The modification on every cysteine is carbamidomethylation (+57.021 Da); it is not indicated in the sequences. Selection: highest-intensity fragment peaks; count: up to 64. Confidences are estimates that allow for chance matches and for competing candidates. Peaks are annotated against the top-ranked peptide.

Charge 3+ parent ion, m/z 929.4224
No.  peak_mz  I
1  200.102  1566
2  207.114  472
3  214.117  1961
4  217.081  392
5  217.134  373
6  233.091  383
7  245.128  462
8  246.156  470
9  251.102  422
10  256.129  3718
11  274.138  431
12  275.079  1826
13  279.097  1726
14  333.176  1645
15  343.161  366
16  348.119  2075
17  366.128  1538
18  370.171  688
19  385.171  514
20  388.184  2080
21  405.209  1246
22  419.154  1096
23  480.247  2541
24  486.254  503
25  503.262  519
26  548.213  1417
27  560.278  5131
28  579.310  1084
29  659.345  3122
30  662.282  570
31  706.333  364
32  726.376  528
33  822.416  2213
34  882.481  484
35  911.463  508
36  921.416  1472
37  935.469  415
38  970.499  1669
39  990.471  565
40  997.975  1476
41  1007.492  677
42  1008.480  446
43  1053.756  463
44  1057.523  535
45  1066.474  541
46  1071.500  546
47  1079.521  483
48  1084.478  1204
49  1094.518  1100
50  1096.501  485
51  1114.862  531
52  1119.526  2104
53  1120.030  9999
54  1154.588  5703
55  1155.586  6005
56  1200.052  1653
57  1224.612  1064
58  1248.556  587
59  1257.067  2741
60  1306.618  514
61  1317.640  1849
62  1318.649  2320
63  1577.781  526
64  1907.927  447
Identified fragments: y19++ 1120.030; y10 iso1 1155.586; y10 1154.588; b3-H2O 256.129; y21++ 1257.067; y4 480.247; y11 iso1 1318.649; b4 388.184; int VN 214.117; y11 1317.640; int NC 275.079; y8 970.499; y20++ 1200.052; y3 333.176; y17++ 997.975; b5 548.213; y5 579.310; b4-H2O 370.171; y21-NH3++ 1248.556; y18++ 1071.500; y9 1057.523; y6 726.376; y22++ 1306.618; int PF 245.128; b3 274.138; int SQ[+0.9840] 217.081; int PF-CO 217.134
Potential peptides:
* SSVNCPFSSQ[+0.9840]DMKYPSPFFVFGEK	likely
Observed mass: 2785.245 Da

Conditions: The sample under study is from Homo sapiens. Conditions of this sample: strain: M9-ENL1; material: cell lysate; extract: neutravidin pull-down with biotinylated micheliolide probe. The proteins underwent trypsin digestion. Run on Q Exactive Plus, fragmented with HCD.